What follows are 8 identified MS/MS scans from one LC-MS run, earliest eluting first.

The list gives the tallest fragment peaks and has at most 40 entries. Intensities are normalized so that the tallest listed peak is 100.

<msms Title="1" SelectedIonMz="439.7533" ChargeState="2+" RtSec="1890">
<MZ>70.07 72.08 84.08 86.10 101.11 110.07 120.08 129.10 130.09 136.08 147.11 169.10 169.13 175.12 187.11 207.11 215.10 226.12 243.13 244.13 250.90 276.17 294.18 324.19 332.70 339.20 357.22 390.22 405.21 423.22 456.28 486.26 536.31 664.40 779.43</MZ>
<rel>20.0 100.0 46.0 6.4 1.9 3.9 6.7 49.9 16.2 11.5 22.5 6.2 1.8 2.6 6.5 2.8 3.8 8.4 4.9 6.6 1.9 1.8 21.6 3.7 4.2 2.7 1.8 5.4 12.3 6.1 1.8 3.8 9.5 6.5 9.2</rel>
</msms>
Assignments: 147.11 = y1+ +K, 294.18 = y2+ +F, 423.22 = y3+ +E, 536.31 = y4+ +I, 664.40 = y5+ +K, 332.70 = y5++, 779.43 = y6+ +D, 390.22 = y6++, 215.10 = b2+ +VD, 456.28 = b4+ +KI, 129.10 = y1-H2O+, 130.09 = y1-NH3+, 276.17 = y2-H2O+, 405.21 = y3-H2O+, 324.19 = y5-NH3++, 187.11 = a2+, 243.13 = int(IE), 244.13 = int(DK), 357.22 = int(DKI), 486.26 = int(DKIE), 72.08 = imm(V), 84.08 = imm(K-NH3), 86.10 = imm(L/I), 101.11 = imm(K), 120.08 = imm(F)
Putative IDs:
  VDKIEFK (high, 99%)
Theoretical neutral mass: 877.4909 Da; Precursor mass error: +1.3 ppm; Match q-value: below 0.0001; Neutral mass: 877.492 Da

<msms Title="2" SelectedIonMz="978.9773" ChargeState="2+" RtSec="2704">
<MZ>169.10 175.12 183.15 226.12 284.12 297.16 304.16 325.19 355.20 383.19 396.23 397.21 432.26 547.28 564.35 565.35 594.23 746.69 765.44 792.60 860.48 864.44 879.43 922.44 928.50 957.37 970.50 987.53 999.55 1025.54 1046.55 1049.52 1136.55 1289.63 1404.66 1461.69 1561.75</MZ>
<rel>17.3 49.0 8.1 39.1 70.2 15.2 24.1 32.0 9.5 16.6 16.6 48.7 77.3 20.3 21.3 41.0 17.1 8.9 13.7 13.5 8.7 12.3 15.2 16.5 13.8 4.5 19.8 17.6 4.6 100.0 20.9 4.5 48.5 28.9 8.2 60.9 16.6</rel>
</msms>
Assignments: 432.26 = y3+ +ERK, 547.28 = y4+ +D, 860.48 = y7+ +TVI, 1046.55 = y9+ +GE, 1289.63 = y11+ +EN, 1404.66 = y12+ +D, 1461.69 = y13+ +G, 922.44 = y17++, 397.21 = b4+, 183.15 = a2+, 284.12 = int(PAD), 383.19 = int(PADV)
Putative IDs:
  LPADVGDENGETVIDERK (high, 99%)
Theoretical neutral mass: 1955.9436 Da; Precursor mass error: -1.8 ppm; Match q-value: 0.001; Neutral mass: 1955.940 Da

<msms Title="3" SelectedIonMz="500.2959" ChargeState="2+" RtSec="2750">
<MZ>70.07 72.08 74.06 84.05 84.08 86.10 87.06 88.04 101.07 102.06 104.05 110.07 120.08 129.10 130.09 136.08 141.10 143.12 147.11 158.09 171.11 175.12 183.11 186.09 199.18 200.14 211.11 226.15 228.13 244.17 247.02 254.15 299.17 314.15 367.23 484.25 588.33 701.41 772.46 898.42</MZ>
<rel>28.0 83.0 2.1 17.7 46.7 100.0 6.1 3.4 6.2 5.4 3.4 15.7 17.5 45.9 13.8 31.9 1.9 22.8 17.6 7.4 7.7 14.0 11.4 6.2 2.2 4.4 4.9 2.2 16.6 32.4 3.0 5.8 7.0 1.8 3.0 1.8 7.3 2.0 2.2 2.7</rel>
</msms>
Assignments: 147.11 = y1+ +K, 244.17 = y2+ +P, 588.33 = y6+, 701.41 = y7+ +L, 772.46 = y8+ +A, 228.13 = b2+ +LN, 299.17 = b3+ +A, 129.10 = y1-H2O+, 130.09 = y1-NH3+, 226.15 = y2-H2O+, 211.11 = b2-NH3+, 200.14 = a2+, 70.07 = imm(P), 84.08 = imm(K-NH3), 86.10 = imm(L/I), 87.06 = imm(N)
Putative IDs:
  LNALSGSLPK (high, 99%)
Theoretical neutral mass: 998.5760 Da; Precursor mass error: +1.2 ppm; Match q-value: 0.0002; Neutral mass: 998.577 Da

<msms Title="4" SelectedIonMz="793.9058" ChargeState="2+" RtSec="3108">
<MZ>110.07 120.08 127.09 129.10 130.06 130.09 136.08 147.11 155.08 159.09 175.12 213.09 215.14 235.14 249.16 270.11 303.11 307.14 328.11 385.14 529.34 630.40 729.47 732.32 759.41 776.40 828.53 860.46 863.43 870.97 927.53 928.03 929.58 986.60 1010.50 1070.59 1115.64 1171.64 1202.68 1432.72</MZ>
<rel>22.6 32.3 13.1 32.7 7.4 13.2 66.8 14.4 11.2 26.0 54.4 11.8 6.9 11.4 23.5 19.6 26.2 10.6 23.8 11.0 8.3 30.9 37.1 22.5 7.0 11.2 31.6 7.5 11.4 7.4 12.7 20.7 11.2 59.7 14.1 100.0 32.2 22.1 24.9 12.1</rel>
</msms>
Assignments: 175.12 = y1+ +R, 529.34 = y5+, 630.40 = y6+ +T, 729.47 = y7+ +V, 828.53 = y8+ +V, 929.58 = y9+ +T, 986.60 = y10+ +G, 1115.64 = y11+ +E, 1202.68 = y12+ +S, 1432.72 = y14+ +DD, 155.08 = b2+ +GP, 270.11 = b3+ +D, 385.14 = b4+ +D, 127.09 = a2+, 328.11 = int(PDD)
Putative IDs:
  GPDDSEGTVVTGVVVR (high, 99%)
Theoretical neutral mass: 1585.7948 Da; Precursor mass error: +1.4 ppm; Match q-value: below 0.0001; Neutral mass: 1585.797 Da

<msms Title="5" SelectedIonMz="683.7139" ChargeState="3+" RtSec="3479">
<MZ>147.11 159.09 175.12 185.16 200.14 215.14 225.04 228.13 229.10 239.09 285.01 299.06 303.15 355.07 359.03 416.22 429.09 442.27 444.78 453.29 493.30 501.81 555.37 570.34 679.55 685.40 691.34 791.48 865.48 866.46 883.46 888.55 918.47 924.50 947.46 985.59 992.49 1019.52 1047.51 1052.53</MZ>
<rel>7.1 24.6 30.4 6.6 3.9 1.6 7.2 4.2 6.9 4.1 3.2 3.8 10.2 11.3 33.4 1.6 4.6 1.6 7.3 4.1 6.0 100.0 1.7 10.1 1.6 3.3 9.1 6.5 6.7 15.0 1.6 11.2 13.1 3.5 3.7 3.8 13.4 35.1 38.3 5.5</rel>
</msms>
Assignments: 175.12 = y1+ +R, 442.27 = y4+ +PGI, 555.37 = y5+ +L, 453.29 = y8++ +PPR, 501.81 = y9++ +P, 865.48 = y15++, 691.34 = b5+, 918.47 = b7+ +LN, 1047.51 = b8+ +E, 791.48 = y7-NH3+, 888.55 = y8-NH3+, 444.78 = y8-NH3++, 985.59 = y9-NH3+, 493.30 = y9-NH3++, 303.15 = b2-NH3+, 1019.52 = a8+, 200.14 = int(LN-CO), 228.13 = int(LN)
Putative IDs:
  YRIEELNEPPPRLPGIR (high, 99%)
Theoretical neutral mass: 2048.1167 Da; Precursor mass error: +1.5 ppm; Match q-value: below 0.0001; Neutral mass: 2048.120 Da

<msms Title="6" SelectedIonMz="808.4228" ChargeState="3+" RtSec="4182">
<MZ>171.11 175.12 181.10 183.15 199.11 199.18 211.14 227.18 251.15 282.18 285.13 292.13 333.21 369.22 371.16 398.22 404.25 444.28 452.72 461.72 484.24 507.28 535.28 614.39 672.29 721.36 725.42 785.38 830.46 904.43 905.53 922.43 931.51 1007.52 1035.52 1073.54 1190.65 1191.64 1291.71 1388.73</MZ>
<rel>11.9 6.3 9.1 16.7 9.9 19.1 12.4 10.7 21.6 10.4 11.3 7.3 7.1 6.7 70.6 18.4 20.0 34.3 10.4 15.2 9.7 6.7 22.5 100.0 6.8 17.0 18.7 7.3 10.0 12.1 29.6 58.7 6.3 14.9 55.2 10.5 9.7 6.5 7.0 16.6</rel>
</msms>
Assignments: 333.21 = y3+ +SVK, 404.25 = y4+ +A, 614.39 = y6+ +PI, 1190.65 = y11+, 1291.71 = y12+ +T, 1388.73 = y13+ +P, 251.15 = b2+ +IH, 398.22 = b3+ +F, 535.28 = b4+ +H, 721.36 = b5+ +W, 922.43 = b7+ +SN, 461.72 = b7++, 1035.52 = b8+ +I, 725.42 = y7-NH3+, 904.43 = b7-H2O+, 452.72 = b7-H2O++, 507.28 = a4+, 1007.52 = a8+, 171.11 = int(PT-CO), 181.10 = int(PT-H2O), 183.15 = int(IP-CO), 199.11 = int(PT), 211.14 = int(IP), 282.18 = int(PIA), 285.13 = int(HF), 292.13 = int(YQ), 371.16 = int(PTGD)
Putative IDs:
  IHFHWSNIPTGDIYQPIASVK (high, 99%)
Theoretical neutral mass: 2422.2434 Da; Precursor mass error: +1.3 ppm; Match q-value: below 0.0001; Neutral mass: 2422.247 Da

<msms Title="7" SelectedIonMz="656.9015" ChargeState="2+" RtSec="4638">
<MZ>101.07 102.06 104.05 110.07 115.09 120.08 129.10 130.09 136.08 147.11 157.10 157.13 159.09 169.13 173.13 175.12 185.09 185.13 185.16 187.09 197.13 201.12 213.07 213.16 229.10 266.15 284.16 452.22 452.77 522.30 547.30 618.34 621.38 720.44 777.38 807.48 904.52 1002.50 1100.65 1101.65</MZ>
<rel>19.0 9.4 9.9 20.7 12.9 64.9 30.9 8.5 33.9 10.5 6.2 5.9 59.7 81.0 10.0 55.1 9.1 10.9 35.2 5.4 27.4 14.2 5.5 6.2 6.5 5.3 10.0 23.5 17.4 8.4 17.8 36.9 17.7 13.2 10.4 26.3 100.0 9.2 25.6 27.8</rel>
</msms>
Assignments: 175.12 = y1+ +R, 522.30 = y4+ +TVF, 621.38 = y5+ +V, 720.44 = y6+ +V, 807.48 = y7+ +S, 904.52 = y8+ +P, 452.77 = y8++, 1100.65 = y10+ +PV, 213.16 = b2+ +LV, 185.16 = a2+, 157.10 = int(PS-CO), 169.13 = int(VP-CO), 173.13 = int(VT-CO), 185.09 = int(PS), 197.13 = int(VP), 201.12 = int(VT), 266.15 = int(VPS-H2O), 284.16 = int(VPS), 120.08 = imm(F), 1101.65 = y10+ M+1
Putative IDs:
  LVPVPSVVTVFR (high, 99%)
Theoretical neutral mass: 1311.7915 Da; Precursor mass error: -2.3 ppm; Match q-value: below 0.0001; Neutral mass: 1311.788 Da

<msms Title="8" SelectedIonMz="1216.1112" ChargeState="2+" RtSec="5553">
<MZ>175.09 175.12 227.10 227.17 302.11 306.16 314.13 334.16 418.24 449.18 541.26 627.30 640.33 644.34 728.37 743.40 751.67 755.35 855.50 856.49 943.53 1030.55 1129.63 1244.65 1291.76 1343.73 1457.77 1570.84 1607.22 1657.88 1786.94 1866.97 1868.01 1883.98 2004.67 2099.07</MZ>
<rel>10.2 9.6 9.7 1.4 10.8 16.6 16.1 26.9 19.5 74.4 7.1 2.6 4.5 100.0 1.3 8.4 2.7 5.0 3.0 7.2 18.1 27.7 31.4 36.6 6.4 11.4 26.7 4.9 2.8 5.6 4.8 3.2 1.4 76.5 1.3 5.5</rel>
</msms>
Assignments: 175.12 = y1+ +R, 418.24 = y4+ +SGV, 644.34 = y6+ +PE, 743.40 = y7+ +V, 856.49 = y8+ +L, 943.53 = y9+ +S, 1030.55 = y10+ +S, 1129.63 = y11+ +V, 1244.65 = y12+ +D, 1343.73 = y13+ +V, 1457.77 = y14+ +N, 1570.84 = y15+ +L, 1657.88 = y16+ +S, 1786.94 = y17+ +E, 1883.98 = y18+ +P, 334.16 = b2+ +FW, 449.18 = b3+ +D, 306.16 = a2+, 227.10 = int(PE), 302.11 = int(WD), 314.13 = int(PES), 541.26 = int(PESLN), 640.33 = int(PESLNV)
Putative IDs:
  FWDVPESLNVDVSSLVPESGVR (high, 99%)
Theoretical neutral mass: 2430.2067 Da; Precursor mass error: +0.5 ppm; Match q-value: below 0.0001; Neutral mass: 2430.208 Da

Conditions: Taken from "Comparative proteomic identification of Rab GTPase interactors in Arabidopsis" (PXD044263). The analysed material came from Arabidopsis thaliana. Sample conditions: strain: Col-0; material: roots; treatment: naphthyl acetic acid; dose: 5 µM; time: 3 days after treatment (17 days growth); medium: 0.3x Murashige and Skoog, 1% sucrose, liquid; extract: anti-GFP co-immunoprecipitation of crosslinked microsomes. Proteins were subjected to digestion with trypsin. For these measurements the instrument was Q Exactive.